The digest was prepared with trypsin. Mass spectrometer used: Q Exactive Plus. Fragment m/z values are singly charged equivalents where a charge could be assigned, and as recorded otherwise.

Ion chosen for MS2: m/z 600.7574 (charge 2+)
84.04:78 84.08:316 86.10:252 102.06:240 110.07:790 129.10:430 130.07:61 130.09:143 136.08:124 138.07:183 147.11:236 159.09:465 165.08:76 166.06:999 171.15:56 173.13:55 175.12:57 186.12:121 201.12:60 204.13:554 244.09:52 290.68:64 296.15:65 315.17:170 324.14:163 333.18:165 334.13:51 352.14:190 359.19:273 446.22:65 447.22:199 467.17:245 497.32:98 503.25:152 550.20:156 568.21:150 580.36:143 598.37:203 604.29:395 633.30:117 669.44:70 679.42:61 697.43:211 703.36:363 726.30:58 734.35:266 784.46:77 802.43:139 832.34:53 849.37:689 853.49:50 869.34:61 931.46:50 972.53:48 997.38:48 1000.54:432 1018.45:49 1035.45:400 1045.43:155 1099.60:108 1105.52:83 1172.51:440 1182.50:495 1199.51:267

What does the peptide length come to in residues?
Peptide length = 9 residues.

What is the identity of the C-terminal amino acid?
Lysine, symbol K.

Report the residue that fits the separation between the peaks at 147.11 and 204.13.
Delta = 57.02; match: glycine (G) (residue mass 57.02).

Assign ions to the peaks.
147.11 = y1, 204.13 = y2, 333.18 = y3, 447.22 = y4, 633.30 = y5, 734.35 = y6, 849.37 = y7, 1035.45 = y8, 166.06 = b1, 352.14 = b2, 467.17 = b3, 568.21 = b4, 997.38 = b7, 129.10 = y1-H2O, 130.09 = y1-NH3, 186.12 = y2-H2O, 315.17 = y3-H2O, 832.34 = y7-NH3, 334.13 = b2-H2O, 550.20 = b4-H2O, 138.07 = a1, 324.14 = a2, 244.09 = internal-NE, 84.04 = immonium E-H2O, 84.08 = immonium K-NH3, 102.06 = immonium E, 110.07 = immonium H, 159.09 = immonium W

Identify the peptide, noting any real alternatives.
#1 (+27.99)-HWDTWNEGK (prob. 0.90)